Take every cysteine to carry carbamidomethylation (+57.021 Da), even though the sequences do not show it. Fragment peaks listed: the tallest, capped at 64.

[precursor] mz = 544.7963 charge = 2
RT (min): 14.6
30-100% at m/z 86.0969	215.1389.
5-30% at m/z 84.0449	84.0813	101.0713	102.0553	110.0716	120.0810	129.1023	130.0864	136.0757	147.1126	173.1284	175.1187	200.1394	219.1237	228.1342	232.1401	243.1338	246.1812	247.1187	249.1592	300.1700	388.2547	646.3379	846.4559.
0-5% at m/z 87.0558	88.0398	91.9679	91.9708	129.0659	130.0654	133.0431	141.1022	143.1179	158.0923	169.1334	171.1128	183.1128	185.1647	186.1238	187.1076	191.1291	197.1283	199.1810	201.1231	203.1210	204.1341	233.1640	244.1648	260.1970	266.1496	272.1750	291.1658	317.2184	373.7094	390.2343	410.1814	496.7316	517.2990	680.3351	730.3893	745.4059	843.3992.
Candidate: LETVEEAGIK
Probability: 99%
Monoisotopic mass: 1087.5761 Da
Precursor mass error: +1.8 ppm
Matched intensity: 63%
Observed mass: 1087.578 Da
Matched peaks:
147.11  y1
260.20  y2
317.22  y3
388.25  y4
517.30  y5
646.34  y6
745.41  y7
846.46  y8
243.13  b2
129.10  y1-H2O
130.09  y1-NH3
215.14  a2
101.07  int. AG-CO
129.07  int. AG
143.12  int. GI-CO
171.11  int. GI
173.13  int. TV-CO
183.11  int. TV-H2O
201.12  int. TV
84.04  immonium E-H2O
84.08  immonium K-NH3
86.10  immonium L/I
102.06  immonium E

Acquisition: Digestion was done with trypsin. Fragmentation: HCD; instrument: Q Exactive.